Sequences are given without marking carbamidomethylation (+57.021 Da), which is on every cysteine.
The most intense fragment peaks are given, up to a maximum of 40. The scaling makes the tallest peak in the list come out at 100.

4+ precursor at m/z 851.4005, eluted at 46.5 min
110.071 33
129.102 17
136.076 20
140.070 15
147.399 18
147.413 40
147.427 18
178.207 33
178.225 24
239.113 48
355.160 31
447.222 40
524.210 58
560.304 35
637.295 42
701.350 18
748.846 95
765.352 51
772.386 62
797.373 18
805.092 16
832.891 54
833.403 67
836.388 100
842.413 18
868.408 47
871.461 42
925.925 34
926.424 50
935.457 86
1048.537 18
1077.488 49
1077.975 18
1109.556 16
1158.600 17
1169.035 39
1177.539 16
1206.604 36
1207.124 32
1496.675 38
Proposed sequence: THLYFLHYEYEPAADSTDVTLVAQLSM[+15.9949]DR via the M+1 peak
Estimated probability: 0.80
Precursor neutral mass: 3401.573 Da (M+1 peak)
Ion assignments:
110.071 33 imm. H
129.102 17 ?
136.076 20 imm. Y
140.070 15 ?
147.399 18 ?
147.413 40 ?
147.427 18 ?
178.207 33 ?
178.225 24 ?
239.113 48 b2
355.160 31 internal PAAD
447.222 40 ?
524.210 58 y4
560.304 35 ?
637.295 42 y5
701.350 18 y6-CH4SO
748.846 95 b11^2
765.352 51 y6
772.386 62 y7-CH4SO
797.373 18 b12^2
805.092 16 ?
832.891 54 b13^2
833.403 67 b13^2 M+1
836.388 100 y7
842.413 18 ?
868.408 47 b14^2
871.461 42 y8-CH4SO
925.925 34 b15^2
926.424 50 b15^2 M+1
935.457 86 y8
1048.537 18 y9
1077.488 49 b18^2
1077.975 18 b18^2 M+1
1109.556 16 ?
1158.600 17 ?
1169.035 39 ?
1177.539 16 b20^2
1206.604 36 ?
1207.124 32 ?
1496.675 38 b11

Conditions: Sample details: run type: standard; material: synthetic tryptic peptide pool. The spectra come from Orbitrap Fusion ETD, and fragmentation was by HCD. Sample: chemically synthesised peptides.